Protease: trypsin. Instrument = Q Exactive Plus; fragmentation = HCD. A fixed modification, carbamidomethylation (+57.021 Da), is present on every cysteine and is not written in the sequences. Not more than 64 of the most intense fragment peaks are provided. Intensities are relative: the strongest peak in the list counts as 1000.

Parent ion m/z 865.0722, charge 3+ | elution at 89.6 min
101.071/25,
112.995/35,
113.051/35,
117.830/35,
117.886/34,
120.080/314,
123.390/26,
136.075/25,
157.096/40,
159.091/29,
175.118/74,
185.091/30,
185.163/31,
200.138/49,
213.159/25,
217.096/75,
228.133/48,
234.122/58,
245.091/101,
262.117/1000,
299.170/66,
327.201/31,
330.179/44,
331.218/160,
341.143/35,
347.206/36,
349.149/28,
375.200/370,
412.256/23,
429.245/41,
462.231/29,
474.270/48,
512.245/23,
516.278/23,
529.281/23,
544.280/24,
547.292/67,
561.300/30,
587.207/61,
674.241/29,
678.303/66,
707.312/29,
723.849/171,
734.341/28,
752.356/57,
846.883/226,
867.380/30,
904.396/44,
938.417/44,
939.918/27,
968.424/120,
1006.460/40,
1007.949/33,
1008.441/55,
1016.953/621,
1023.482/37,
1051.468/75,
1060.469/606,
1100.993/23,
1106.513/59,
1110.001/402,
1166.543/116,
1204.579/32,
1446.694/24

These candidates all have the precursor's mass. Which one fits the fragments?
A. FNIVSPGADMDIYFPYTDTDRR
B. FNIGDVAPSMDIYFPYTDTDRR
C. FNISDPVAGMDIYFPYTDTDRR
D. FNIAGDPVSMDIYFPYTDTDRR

The answer is A.

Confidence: 0.99
Fragment assignments: immonium F 120.080, immonium Y 136.075, internal SP-CO 157.096, y1 175.118, internal SP 185.091, internal IV-CO 185.163, internal NI-CO 200.138, internal IV 213.159, internal NI 228.133, a2 234.122, b2-NH3 245.091, b2 262.117, internal NIV 327.201, y2 331.218, internal PGAD 341.143, a3 347.206, b3 375.200, b4 474.270, y8 2+ 512.245, y4-H2O 529.281, y4 547.292, b5 561.300, internal PGADMD 587.207, y11 2+ 723.849, y13 2+ 846.883, y14 2+ 904.396, y15 2+ 939.918, y16 2+ 968.424, y8-NH3 1006.460, y17-H2O 2+ 1007.949, y17-NH3 2+ 1008.441, y17 2+ 1016.953, y8 1023.482, y18-H2O 2+ 1051.468, y18 2+ 1060.469, y19-H2O 2+ 1100.993, y19 2+ 1110.001, y20 2+ 1166.543, y11 1446.694